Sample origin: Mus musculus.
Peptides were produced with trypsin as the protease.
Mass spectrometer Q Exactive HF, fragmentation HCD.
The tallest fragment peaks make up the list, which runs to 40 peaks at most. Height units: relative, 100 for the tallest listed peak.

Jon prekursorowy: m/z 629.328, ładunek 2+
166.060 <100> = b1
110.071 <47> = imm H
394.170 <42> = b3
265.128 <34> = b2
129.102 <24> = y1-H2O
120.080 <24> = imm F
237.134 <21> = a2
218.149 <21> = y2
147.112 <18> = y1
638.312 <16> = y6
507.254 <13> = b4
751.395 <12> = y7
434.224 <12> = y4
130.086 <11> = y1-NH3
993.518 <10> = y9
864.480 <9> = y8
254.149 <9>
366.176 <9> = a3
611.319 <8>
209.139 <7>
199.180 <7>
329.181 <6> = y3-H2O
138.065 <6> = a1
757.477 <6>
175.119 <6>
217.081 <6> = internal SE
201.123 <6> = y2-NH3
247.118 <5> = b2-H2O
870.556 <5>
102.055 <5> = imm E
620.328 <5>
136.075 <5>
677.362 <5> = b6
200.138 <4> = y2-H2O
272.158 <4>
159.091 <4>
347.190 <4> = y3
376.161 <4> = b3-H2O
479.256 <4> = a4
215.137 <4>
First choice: [Formyl]-HVEILGFSEAK
Confidence: probable, 90%
Not ruled out: none found
PTMs: formylation on the N-terminus
Formula: C57H88N14O18
Share of listed intensity explained: 87%
Backbone bonds with an ion: 10 of 10
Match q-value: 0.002
Protein: NACHT, LRR and PYD domains-containing protein 3 (Nlrp3, Q8R4B8)
Position in protein: 363-373